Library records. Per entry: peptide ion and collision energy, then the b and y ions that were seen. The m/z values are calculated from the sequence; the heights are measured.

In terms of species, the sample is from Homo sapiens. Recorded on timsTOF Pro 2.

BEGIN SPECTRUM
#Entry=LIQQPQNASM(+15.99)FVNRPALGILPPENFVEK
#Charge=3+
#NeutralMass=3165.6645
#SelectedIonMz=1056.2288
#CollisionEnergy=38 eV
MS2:
[355.234,27] <b3>
[483.293,100] <b4>
[822.447,57] <b7>
[897.499,54] <y16²⁺>
[947.033,79] <y17²⁺>
[959.483,27] <y8>
[963.007,42] <b17²⁺>
[1048.059,27] <b19²⁺>
[1230.141,67] <y22²⁺>
[1266.176,64] <b23²⁺>
[1342.697,63] <y24²⁺>
[1396.731,49] <b25²⁺>
END SPECTRUM

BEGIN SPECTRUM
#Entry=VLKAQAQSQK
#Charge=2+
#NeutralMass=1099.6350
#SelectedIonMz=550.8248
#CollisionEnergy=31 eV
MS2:
[341.255,27] <b3>
[362.203,22] <y3>
[412.292,40] <b4>
[490.262,19] <y4>
[540.350,17] <b5>
[561.299,36] <y5>
[611.388,20] <b6>
[689.358,29] <y6>
[739.446,22] <b7>
[760.395,100] <y7>
[826.478,10] <b8>
[888.490,31] <y8>
[954.537,20] <b9>
[1001.574,14] <y9>
END SPECTRUM

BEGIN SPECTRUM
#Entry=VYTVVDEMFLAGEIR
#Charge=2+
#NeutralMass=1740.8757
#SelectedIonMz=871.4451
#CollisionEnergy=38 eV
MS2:
[263.139,84] <b2>
[364.187,100] <b3>
[417.246,11] <y3>
[463.255,85] <b4>
[474.267,62] <y4>
[545.304,77] <y5>
[562.324,48] <b5>
[658.388,28] <y6>
[677.350,61] <b6>
[805.457,52] <y7>
[806.393,50] <b7>
[936.497,56] <y8>
[937.434,61] <b8>
[1065.540,83] <y9>
[1180.567,36] <y10>
[1197.586,23] <b10>
[1268.623,52] <b11>
[1279.635,11] <y11>
[1479.751,34] <y13>
END SPECTRUM

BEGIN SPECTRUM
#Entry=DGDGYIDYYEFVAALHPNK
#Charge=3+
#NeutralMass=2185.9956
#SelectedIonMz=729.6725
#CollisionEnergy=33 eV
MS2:
[288.083,30] <b3>
[345.104,24] <b4>
[358.208,29] <y3>
[495.267,31] <y4>
[498.785,46] <y9²⁺>
[508.167,65] <b5>
[608.352,31] <y5>
[621.251,55] <b6>
[644.838,38] <y11²⁺>
[679.389,24] <y6>
[726.370,39] <y12²⁺>
[736.278,30] <b7>
[750.426,29] <y7>
[783.883,35] <y13²⁺>
[840.425,54] <y14²⁺>
[849.494,31] <y8>
[899.342,21] <b8>
[921.957,96] <y15²⁺>
[950.467,100] <y16²⁺>
[996.562,29] <y9>
[1007.981,37] <y17²⁺>
[1036.492,12] <y18²⁺>
[1125.605,14] <y10>
[1451.732,43] <y12>
END SPECTRUM

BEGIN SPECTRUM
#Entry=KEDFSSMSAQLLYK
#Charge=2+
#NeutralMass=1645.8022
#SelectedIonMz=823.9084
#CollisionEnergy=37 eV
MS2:
[258.145,20] <b2>
[310.176,100] <y2>
[373.172,27] <b3>
[423.260,34] <y3>
[536.344,17] <y4>
[607.272,41] <b5>
[694.304,30] <b6>
[735.440,8] <y6>
[822.472,30] <y7>
[825.345,36] <b7>
[983.414,18] <b9>
[1040.544,36] <y9>
[1111.472,38] <b10>
[1127.577,22] <y10>
[1224.557,41] <b11>
[1274.645,20] <y11>
[1337.641,29] <b12>
[1389.672,19] <y12>
[1500.704,8] <b13>
END SPECTRUM

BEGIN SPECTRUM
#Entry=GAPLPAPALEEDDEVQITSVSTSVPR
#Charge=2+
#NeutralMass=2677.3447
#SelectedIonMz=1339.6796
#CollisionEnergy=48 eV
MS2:
[507.293,100] <b6>
[604.345,77] <b7>
[646.352,56] <y6>
[675.382,62] <b8>
[933.500,94] <y9>
[1046.584,53] <y10>
[1273.711,55] <y12>
END SPECTRUM

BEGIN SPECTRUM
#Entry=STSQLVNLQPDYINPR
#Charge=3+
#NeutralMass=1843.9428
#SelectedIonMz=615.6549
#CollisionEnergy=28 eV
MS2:
[272.172,57] <y2>
[615.317,79] <y10²⁺>
[616.330,67] <b6>
[730.373,100] <b7>
[785.423,75] <y13²⁺>
[843.457,59] <b8>
[874.442,89] <y7>
[971.516,36] <b9>
[1002.500,13] <y8>
[1115.584,32] <y9>
END SPECTRUM

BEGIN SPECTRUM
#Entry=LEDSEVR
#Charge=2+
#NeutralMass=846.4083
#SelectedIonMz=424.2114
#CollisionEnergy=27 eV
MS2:
[274.187,10] <y2>
[403.230,10] <y3>
[490.262,20] <y4>
[605.289,100] <y5>
[734.332,67] <y6>
END SPECTRUM

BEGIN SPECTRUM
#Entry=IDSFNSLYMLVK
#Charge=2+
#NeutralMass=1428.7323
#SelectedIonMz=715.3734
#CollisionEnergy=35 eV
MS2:
[229.118,65] <b2>
[316.150,22] <b3>
[359.265,69] <y3>
[490.306,32] <y4>
[577.262,46] <b5>
[653.369,54] <y5>
[664.294,32] <b6>
[766.453,29] <y6>
[777.378,40] <b7>
[853.485,30] <y7>
[940.441,6] <b8>
[967.528,100] <y8>
[1071.482,51] <b9>
[1114.597,20] <y9>
[1184.566,13] <b10>
[1201.629,75] <y10>
[1283.634,7] <b11>
[1316.656,31] <y11>
END SPECTRUM

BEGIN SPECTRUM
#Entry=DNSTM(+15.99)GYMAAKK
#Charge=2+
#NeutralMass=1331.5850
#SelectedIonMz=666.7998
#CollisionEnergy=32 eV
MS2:
[230.077,74] <b2>
[275.208,62] <y2>
[317.109,57] <b3>
[346.245,25] <y3>
[417.282,50] <y4>
[548.323,34] <y5>
[565.192,50] <b5>
[711.386,34] <y6>
[768.407,100] <y7>
[785.277,38] <b7>
[915.443,52] <y8>
[1016.490,31] <y9>
[1103.522,35] <y10>
[1186.487,21] <b11>
END SPECTRUM